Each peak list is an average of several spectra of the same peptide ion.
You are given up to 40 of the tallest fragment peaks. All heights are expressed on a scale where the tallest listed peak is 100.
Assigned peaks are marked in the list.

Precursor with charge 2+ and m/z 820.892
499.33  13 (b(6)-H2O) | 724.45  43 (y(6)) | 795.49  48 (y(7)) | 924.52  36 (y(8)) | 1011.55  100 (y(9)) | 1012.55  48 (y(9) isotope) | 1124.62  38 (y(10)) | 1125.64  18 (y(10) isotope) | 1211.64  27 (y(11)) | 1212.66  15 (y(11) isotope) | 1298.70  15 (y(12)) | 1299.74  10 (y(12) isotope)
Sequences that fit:
1) IGGDSSLSEAGELYSR	0.90
Theoretical neutral mass: 1639.7689 Da
Bonds covered: 7 of 15

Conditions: Origin (species): Zea mays. Peptides were fragmented with HCD. Low-resolution MS/MS; allow 0.5 m/z on fragment masses.